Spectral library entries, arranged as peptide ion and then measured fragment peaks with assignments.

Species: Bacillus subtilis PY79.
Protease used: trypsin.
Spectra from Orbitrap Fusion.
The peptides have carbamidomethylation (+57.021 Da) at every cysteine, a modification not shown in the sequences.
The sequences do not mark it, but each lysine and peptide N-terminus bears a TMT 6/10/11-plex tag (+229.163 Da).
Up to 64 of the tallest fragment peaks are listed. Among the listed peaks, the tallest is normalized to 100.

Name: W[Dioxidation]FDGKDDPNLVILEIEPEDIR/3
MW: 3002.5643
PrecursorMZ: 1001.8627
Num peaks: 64
120.081 3 immonium F
136.076 4
175.120 13 y1+
176.160 4
178.234 3
188.160 3
212.104 3 int(PN)
227.104 3 int(EP)
230.171 20 tag ion
243.135 3 int(LE)
247.198 10
259.268 88
271.178 4 y2-NH3+
288.204 55 y2+
315.188 4
325.188 4 int(PNL)
342.131 9 int(PED)
376.277 6
403.232 3 y3+
420.246 4 a1+
448.241 7 b1+
567.315 3 a2+
612.302 4 y5-NH3+
629.328 18 y5+
645.344 9 int(DGKD)
710.338 20 b3+
758.370 3 y6+
820.479 3
858.479 3
871.454 6 y7+
907.439 4
933.563 3
988.534 4
1004.599 5
1082.518 7
1108.484 4
1113.582 9 y9+
1125.535 3
1179.528 3
1196.546 6
1197.545 21
1226.667 9 y10+
1239.647 22 b6+
1240.635 6
1282.688 6
1325.733 3 y11+
1326.736 3 y11+ 13C
1336.663 5 b7-H2O+
1354.672 100 b7+
1408.641 3
1451.741 3
1520.748 3
1537.773 9 a9+
1547.762 3 b9-H2O+
1549.763 3
1565.769 33 b9+
1649.913 8 y14+
1650.859 14 a10+
1678.854 23 b10+
1733.913 2
1749.924 3 a11+
1760.898 3 b11-NH3+
1777.921 16 b11+
1892.009 7
Assignment confidence: high, 90%

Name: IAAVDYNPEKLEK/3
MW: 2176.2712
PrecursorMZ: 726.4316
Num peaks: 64
110.071 6
120.081 2
136.076 7 immonium Y
159.134 2
175.119 2
176.160 5
178.234 1
188.160 4
229.167 1
230.171 36 tag ion
248.181 9
259.268 100
313.245 1
315.260 8 a1+
343.256 7 b1+
359.214 1
376.277 12 y1+
414.293 6 b2+
433.264 1
464.781 4
473.332 1
485.331 7 b3+
489.362 1
500.300 2
505.321 3 y2+
535.838 2
549.835 2
559.332 1
584.401 3 b4+
606.378 1
618.406 4 y3+
634.889 3
663.407 2
684.363 1
699.429 12 b5+
705.395 2
745.399 1
818.539 2
834.496 1 a6+
862.492 2 b6+
917.452 1
952.454 1
975.671 4 y4+
976.536 4 b7+
1002.075 1
1043.637 2
1044.638 6
1106.668 2
1162.719 2
1201.766 11 y6+
1300.744 1
1315.811 2 y7+
1321.748 2
1478.871 3 y8+
1531.893 1 a10+
1559.893 2 b10+
1677.922 1
1764.015 2 y11+
1835.043 3 y12+
1862.042 2
1892.944 2
1956.036 4
2018.155 2
2020.165 10
Assignment confidence: very high, 99%